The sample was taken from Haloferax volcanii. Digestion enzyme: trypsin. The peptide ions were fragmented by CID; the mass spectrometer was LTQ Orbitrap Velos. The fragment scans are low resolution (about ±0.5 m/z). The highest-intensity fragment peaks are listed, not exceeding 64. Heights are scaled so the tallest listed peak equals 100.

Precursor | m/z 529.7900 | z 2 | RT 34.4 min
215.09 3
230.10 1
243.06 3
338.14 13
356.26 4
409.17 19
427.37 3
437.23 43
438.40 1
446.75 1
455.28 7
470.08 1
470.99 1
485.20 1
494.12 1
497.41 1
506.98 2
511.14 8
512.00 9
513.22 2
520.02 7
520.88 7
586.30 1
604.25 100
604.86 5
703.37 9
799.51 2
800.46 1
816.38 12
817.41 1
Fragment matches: 604.25 [y6]; 703.37 [y7]; 816.38 [y8]; 409.17 [y8^2]; 243.06 [b2]; 356.26 [b3]; 455.28 [b4]; 799.51 [y8-NH3]; 338.14 [b3-H2O]; 437.23 [b4-H2O]; 215.09 [a2]; 427.37 [a4]; 438.40 [b4-H2O 13C]; 800.46 [y8-NH3 13C]; 817.41 [y8 13C]
Candidate: EILVPTDGSK (fairly confident)
Monoisotopic mass: 1057.5655 Da | Error: -0.1 ppm | Bonds covered: 3 of 9 | Observed mass: 1057.565 Da